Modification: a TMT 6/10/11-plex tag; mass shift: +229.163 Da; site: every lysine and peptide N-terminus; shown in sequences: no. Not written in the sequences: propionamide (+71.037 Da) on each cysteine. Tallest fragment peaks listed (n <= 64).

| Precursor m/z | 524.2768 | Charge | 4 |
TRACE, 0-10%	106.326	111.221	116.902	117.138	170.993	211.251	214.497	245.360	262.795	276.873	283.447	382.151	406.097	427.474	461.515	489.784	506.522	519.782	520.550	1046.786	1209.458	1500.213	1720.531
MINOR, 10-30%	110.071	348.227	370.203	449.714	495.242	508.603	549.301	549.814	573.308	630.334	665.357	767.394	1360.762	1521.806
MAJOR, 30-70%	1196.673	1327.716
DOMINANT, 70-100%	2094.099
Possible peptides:
1) DIDGHMVCLDKYR	confident
Modifications: only the fixed ones; Intensity explained: 60%; Cleavages seen: 6 of 12; Source protein: Phospholipid hydroperoxide glutathione peroxidase GPX4 (Gpx4, O70325); Precursor neutral mass: 2093.078 Da; Order not fixed by the main ion series: D1-D3, C8-D10, K11-R13
Fragment assignments: 110.071: imm H | 348.227: y3++ | 449.714: b6++ | 519.782: prec-H2O++++ | 549.301: y6++ | 573.308: b3 | 630.334: b4 | 767.394: b5 | 1196.673: y7 | 1327.716: y8 | 1521.806: y10 | 2094.099: prec

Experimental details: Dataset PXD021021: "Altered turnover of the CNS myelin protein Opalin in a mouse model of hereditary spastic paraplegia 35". Species of origin: Mus musculus. The study asks how loss of fatty acid 2-hydroxylase (FA2H), the cause of spastic paraplegia 35, changes the protein make-up of central nervous system myelin. Brain myelin from wild-type and FA2H knockout mice aged 6, 13 and 17 months was compared by TMT-labelled quantitative proteomics. Experimental condition: material: brain myelin; mixed conditions: wild type and FA2H knockout at 6, 13 and 17 months. Protease used: trypsin. What were the spectra measured on? LTQ Orbitrap Velos. Fragments with a clear isotope pattern were recalculated as singly charged ions.